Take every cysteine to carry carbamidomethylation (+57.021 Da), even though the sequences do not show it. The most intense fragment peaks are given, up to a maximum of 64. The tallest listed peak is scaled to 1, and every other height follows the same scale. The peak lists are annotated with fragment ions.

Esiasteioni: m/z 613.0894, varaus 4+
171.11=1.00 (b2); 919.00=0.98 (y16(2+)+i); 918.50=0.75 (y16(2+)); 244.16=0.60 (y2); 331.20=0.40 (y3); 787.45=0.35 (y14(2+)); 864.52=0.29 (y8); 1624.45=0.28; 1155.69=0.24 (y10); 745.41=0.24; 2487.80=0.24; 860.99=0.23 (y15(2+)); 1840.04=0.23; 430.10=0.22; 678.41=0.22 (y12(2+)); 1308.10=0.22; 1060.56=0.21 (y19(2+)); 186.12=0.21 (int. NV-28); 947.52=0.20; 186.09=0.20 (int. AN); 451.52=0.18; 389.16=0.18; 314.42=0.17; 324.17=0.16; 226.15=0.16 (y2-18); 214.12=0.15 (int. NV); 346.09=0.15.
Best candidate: GLASANVDFAFSLYKHLVALSPK isolated at M+1
Posterior probability: 0.90
Lower-ranked matches: none close
Modified residues: none
Monoisotopic mass: 2447.3213 Da
Matched intensity: 71%
Order not shown by the fragments: G1-L2, A3-S4, A5-V7, A10-F11, S12-L13, Y14-K15, H16-L20, P22-K23

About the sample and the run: Organism of origin: Homo sapiens. Protease: trypsin. Precursor fragmentation: HCD.